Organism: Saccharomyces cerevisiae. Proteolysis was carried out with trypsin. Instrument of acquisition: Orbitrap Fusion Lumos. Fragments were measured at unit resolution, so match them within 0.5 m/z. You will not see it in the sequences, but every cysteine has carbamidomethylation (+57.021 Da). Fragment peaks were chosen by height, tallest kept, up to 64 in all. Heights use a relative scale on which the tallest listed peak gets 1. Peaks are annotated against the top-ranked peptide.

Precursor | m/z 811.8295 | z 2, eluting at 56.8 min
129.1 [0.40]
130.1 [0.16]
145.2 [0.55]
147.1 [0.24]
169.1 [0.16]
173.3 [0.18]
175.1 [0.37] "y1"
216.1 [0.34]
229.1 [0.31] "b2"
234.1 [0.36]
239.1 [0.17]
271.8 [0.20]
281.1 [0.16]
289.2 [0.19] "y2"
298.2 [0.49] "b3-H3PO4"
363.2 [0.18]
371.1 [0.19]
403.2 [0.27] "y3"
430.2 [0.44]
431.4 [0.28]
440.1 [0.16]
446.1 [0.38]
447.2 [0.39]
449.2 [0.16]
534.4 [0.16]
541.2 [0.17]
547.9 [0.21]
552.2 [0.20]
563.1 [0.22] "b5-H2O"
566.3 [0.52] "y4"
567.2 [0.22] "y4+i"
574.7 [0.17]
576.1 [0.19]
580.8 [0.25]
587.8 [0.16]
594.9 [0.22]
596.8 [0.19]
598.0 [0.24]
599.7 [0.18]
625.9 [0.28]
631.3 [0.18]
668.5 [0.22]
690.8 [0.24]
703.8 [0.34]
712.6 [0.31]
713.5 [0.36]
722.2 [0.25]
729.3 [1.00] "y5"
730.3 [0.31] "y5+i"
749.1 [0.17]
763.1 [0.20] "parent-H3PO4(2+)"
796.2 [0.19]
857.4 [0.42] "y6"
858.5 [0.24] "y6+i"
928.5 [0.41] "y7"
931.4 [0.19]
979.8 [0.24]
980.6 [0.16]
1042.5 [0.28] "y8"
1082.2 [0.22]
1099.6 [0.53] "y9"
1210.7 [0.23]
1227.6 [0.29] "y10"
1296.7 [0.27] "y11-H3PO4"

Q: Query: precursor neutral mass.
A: M = (m/z − 1.00728) × 2 = 1621.644 Da.

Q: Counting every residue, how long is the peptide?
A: 13 residues long.

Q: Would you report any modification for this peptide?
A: Yes, modified as follows: phosphorylation on S3.

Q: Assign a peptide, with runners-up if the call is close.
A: NNS[Phospho]QGNAQYYNNR - 0.99

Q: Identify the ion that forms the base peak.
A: That peak, m/z 729.3, is y5: the last 5 residues (YYNNR), charge 1+.